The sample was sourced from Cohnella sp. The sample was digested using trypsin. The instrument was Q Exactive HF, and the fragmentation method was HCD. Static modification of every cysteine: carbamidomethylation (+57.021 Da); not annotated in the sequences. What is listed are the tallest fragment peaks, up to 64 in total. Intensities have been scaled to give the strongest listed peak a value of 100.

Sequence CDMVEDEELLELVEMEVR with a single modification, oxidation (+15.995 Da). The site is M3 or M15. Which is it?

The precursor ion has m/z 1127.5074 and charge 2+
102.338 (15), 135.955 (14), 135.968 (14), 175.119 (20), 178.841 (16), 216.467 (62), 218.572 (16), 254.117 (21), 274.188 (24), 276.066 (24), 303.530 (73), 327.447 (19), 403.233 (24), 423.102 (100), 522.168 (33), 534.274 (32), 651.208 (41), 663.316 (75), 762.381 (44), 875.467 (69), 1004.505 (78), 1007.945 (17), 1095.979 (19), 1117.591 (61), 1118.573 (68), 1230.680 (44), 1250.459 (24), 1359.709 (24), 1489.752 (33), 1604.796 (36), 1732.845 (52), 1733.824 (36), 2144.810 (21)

The peptide is CDM(+15.99)VEDEELLELVEMEVR, with the modification on M3. Placement on M3 fits b3+ at 423.102, y5+ at 663.316 and y8+ at 1004.505; placement on M15 does not.

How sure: very high
Fragment matches:
y1+	175.119
y2+	274.188
y3+	403.233
y4+	534.274
y5+	663.316
y6+	762.381
y7+	875.467
y8+	1004.505
y9+	1117.591
y10+	1230.680
y11+	1359.709
y14+	1732.845
b2+	276.066
b3+	423.102
b4+	522.168
b5+	651.208